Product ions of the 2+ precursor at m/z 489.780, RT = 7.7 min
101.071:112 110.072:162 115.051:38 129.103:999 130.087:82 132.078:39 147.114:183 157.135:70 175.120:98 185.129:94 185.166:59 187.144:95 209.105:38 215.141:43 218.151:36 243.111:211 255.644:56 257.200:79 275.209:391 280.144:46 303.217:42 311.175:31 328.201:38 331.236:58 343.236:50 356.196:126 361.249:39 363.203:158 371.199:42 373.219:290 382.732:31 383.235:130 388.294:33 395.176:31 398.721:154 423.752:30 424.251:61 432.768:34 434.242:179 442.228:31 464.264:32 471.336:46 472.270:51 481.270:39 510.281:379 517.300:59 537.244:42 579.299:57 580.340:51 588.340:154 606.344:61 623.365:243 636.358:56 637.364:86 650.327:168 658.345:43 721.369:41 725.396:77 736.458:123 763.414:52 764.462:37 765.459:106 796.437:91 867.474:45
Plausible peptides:
  GGQLIHPTR, probability 0.99
Elemental formula: C42H71N15O12
Share of listed intensity explained: 31%
Backbone bonds with an ion: 6 of 8
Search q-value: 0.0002
Species: Acididesulfobacillus acetoxydans
Observed mass: 977.545 Da
Peaks accounted for: y1 175.120; y3 373.219; y4 510.281; y4^2+ 255.644; y5 623.365; y6 736.458; b2 115.051; b3 243.111; b4 356.196; b6 606.344; y7-H2O^2+ 423.752; y7-NH3^2+ 424.251; a4 328.201; parent-NH3^2+ 481.270; Q immonium 101.071; H immonium 110.072

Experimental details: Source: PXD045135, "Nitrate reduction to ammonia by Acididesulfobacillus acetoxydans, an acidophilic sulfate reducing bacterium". Species sampled: Acididesulfobacillus acetoxydans. enzyme=trypsin. The instrument was Orbitrap Exploris 480, and the fragmentation method was HCD.